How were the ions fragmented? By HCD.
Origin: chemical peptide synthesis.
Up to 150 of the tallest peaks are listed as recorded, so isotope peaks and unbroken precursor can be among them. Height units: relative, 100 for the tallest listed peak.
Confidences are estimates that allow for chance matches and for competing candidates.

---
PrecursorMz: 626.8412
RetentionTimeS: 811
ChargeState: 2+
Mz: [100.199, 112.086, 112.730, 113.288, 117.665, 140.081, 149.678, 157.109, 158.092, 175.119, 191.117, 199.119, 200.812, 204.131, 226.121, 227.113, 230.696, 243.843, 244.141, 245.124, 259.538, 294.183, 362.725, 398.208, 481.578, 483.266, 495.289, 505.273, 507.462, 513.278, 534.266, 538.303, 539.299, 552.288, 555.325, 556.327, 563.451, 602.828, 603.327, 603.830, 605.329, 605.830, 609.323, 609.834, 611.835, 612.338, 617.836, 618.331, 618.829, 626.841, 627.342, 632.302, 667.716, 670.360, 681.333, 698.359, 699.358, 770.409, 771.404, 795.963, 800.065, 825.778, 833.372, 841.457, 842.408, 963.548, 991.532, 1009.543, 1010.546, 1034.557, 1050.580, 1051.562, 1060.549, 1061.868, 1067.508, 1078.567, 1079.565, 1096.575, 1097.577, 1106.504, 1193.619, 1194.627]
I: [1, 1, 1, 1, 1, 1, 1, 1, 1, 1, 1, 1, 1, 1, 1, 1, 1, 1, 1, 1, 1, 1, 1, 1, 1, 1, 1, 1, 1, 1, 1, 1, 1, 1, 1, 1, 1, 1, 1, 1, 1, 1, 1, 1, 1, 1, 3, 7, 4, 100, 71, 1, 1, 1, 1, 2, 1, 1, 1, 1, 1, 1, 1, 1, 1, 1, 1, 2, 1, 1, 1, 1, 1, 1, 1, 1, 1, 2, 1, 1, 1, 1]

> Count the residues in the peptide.
Its length is 12 residues.

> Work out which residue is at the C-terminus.
Arginine, symbol R.

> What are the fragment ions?
112.086 (imm R-NH3), 157.109 (y1-H2O), 158.092 (y1-NH3), 175.119 (y1), 226.121 (int QP), 227.113 (b2-NH3), 244.141 (b2), 245.124 (y2-NH3), 294.183 (int PPV), 398.208 (b8++), 483.266 (b5), 505.273 (y10++), 538.303 (y5-NH3), 552.288 (b6-H2O), 555.325 (y5), 556.327 (y5 isotope), 617.836 (precursor-H2O++), 618.331 (precursor-NH3++), 618.829 (precursor-NH3++ isotope), 626.841 (precursor++), 627.342 (precursor++ isotope), 670.360 (a7), 681.333 (b7-NH3), 698.359 (b7), 699.358 (b7 isotope), 770.409 (y7), 841.457 (y8), 991.532 (b10), 1009.543 (y10), 1010.546 (y10 isotope), 1060.549 (b11-H2O), 1078.567 (b11), 1079.565 (b11 isotope), 1096.575 (y11), 1097.577 (y11 isotope)

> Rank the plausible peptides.
RSPAASQPPVSR - 0.99

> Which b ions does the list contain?
b2, b5, b7, b8, b10 and b11.

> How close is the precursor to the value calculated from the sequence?
Compared with the calculated m/z (626.8415), the error amounts to -0.4 ppm.

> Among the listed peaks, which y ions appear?
y1, y5, y7, y8, y10 and y11.

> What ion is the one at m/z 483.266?
Assignment for m/z 483.266: b5, i.e. the first 5 residues (RSPAA), charge 1+.